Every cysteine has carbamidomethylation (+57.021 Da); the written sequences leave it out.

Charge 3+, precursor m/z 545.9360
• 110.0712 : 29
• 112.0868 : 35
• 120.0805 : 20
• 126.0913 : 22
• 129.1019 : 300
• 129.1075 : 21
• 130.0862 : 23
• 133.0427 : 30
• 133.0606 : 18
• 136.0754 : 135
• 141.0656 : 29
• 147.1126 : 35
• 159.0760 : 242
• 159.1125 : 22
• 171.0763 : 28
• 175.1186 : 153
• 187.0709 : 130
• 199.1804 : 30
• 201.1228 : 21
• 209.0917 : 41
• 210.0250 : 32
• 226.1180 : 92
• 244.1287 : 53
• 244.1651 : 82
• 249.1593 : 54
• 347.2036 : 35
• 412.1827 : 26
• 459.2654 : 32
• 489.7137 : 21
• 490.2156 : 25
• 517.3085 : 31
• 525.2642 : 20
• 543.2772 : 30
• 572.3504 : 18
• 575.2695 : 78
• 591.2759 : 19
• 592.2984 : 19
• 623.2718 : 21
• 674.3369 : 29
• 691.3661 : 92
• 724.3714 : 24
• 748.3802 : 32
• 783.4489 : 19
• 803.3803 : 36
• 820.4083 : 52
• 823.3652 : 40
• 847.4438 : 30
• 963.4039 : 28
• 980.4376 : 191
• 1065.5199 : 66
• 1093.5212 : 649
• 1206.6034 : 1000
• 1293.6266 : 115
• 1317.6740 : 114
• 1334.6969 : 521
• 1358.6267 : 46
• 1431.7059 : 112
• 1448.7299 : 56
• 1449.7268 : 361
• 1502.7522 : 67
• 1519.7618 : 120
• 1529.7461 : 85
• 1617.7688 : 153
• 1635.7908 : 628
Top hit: DAN(deam)KLLCEVCTRR
Estimated confidence: good
Competing matches: DANKLLCEVCTRR with an M+1 precursor (speculative)
The 1 Da shift has two readings: isotope or deamidation.
PTMs: deamidation on N3; Calculated mass: 1634.7869 Da; Matched intensity: 70%; Cleavages seen: 9 of 12; Taxon: Homo sapiens; Order not shown by the fragments: D1-A2, C10-R12
Ions assigned for the leading candidate:
| m/z | ion |
|---|---|
| 112.09 | imm R-NH3 |
| 133.04 | imm C(cam) |
| 159.08 | a2 |
| 175.12 | y1 |
| 187.07 | b2 |
| 244.13 | int N(deam)K |
| 412.18 | b4-H2O |
| 525.26 | b5-H2O |
| 543.28 | b5 |
| 575.27 | y4-NH3 |
| 592.30 | y4 |
| 674.34 | y5-NH3 |
| 691.37 | y5 |
| 803.38 | y6-NH3 |
| 820.41 | y6 |
| 963.40 | y7-NH3 |
| 980.44 | y7 |
| 1093.52 | y8 |
| 1206.60 | y9 |
| 1317.67 | y10-NH3 |
| 1334.70 | y10 |
| 1431.71 | y11-H2O |
| 1449.73 | y11 |
| 1502.75 | y12-H2O |
| 1635.79 | p |

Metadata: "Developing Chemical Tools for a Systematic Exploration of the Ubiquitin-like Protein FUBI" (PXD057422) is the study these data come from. Species: Homo sapiens. Recorded for this sample: strain: HEK293T; material: cell lysate pulldown; extract: neutravidin affinity pulldown. Enzyme: trypsin. Recorded on Orbitrap Exploris 480. Where isotope peaks gave a fragment's charge, it was converted to its singly charged m/z.